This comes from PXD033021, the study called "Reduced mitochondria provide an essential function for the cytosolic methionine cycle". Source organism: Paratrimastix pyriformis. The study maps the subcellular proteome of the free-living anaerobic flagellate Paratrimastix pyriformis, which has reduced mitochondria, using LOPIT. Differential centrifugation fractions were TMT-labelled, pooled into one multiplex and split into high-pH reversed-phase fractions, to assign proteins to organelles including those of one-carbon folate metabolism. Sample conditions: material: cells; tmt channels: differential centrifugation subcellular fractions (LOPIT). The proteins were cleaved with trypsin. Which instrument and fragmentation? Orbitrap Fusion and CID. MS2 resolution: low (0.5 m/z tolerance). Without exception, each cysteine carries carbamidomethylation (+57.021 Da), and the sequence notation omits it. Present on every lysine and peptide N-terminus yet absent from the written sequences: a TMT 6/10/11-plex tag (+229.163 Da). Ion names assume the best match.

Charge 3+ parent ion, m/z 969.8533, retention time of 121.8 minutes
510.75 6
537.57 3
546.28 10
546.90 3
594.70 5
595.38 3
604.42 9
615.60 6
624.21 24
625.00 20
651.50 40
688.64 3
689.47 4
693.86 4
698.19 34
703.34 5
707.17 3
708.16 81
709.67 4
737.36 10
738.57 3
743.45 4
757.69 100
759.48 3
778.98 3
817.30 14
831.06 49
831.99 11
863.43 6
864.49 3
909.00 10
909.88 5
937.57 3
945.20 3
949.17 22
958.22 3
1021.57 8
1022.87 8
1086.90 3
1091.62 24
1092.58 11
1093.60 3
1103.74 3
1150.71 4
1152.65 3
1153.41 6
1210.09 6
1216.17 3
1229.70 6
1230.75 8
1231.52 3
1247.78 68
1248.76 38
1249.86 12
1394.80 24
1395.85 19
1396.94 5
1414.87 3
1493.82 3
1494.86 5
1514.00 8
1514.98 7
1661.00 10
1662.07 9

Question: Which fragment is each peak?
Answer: 546.28 [b9^2+] | 604.42 [y3] | 651.50 [b11^2+] | 698.19 [y10^2+] | 703.34 [y4] | 708.16 [b12^2+] | 737.36 [b5] | 757.69 [b13^2+] | 831.06 [b14^2+] | 863.43 [y5] | 864.49 [y5 isotope] | 909.00 [y14^2+] | 1021.57 [y7] | 1091.62 [b9] | 1092.58 [b9 isotope] | 1150.71 [y8] | 1152.65 [b20^2+] | 1229.70 [y9-H2O] | 1247.78 [y9] | 1248.76 [y9 isotope] | 1394.80 [y10] | 1395.85 [y10 isotope] | 1414.87 [b12] | 1493.82 [y11] | 1514.00 [b13] | 1514.98 [b13 isotope] | 1661.00 [b14] | 1662.07 [b14 isotope]

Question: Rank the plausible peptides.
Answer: {"AHLADPDAAPLLVFPEGTCVNNK": "99%"}